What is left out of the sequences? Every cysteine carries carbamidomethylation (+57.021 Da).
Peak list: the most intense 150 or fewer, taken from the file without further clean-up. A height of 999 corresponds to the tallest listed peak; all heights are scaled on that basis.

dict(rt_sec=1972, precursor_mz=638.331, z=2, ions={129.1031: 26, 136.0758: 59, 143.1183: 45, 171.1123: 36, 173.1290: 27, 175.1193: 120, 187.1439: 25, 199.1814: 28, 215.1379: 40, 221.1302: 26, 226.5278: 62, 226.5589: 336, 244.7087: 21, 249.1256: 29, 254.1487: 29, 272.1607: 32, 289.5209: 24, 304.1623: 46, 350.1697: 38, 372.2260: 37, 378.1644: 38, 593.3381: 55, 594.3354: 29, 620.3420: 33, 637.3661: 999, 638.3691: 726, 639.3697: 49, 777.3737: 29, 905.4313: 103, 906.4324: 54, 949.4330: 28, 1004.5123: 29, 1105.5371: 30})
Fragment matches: a2 = 143.1183, b2 = 171.1123, y1 = 175.1193, b3-H2O = 254.1487, b3 = 272.1607, y2 = 304.1623, y7 = 777.3737, y9 = 905.4313, y9 isotope = 906.4324, y10 = 1004.5123, y11 = 1105.5371
Rank 1: AVTVGASTLGDER
Confidence: very high
Mods: none
Observed mass: 1274.647 Da
Stretches of unproven order: A1-V2, G5-A6, S7-D11

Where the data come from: Sample from Fomitopsis pinicola. The protease here was trypsin. The experiment used Orbitrap Exploris 480 as its mass spectrometer.